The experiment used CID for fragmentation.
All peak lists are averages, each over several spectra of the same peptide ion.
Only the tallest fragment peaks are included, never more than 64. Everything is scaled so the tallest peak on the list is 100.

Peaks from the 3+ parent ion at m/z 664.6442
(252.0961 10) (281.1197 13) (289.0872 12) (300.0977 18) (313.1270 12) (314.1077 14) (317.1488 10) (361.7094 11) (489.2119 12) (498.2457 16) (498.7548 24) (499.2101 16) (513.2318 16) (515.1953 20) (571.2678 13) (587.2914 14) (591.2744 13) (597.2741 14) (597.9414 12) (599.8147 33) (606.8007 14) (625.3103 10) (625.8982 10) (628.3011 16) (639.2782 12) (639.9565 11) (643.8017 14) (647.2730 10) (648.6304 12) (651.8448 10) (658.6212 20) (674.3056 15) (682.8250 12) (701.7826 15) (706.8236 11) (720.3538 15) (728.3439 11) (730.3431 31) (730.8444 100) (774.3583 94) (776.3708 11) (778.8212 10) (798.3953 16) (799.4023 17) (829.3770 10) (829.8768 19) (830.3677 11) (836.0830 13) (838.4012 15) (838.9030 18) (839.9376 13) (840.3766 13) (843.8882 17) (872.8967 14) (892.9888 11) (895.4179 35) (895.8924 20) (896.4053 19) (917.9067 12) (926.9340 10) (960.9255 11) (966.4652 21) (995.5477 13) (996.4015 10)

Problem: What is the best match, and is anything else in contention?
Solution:
1. AMNQSPNPWHVSFSYAR | 99%

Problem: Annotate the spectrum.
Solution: b(3)-17 (300.0977) | b(5)-17 (515.1953) | y(15)^3 (597.2741) | y(10)^2 (625.3103) | p-18^3 (658.6212) | y(6) (730.3431) | y(12)^2 (730.8444) | y(13)^2 (774.3583) | y(14)-18^2 (829.3770) | y(14)-17^2 (829.8768) | y(14)-17^2 M+1 (830.3677) | y(14)^2 (838.4012) | y(14)^2 M+1 (838.9030) | b(8) (840.3766) | y(15)^2 (895.4179) | y(16)^2 (960.9255) | y(8) (966.4652)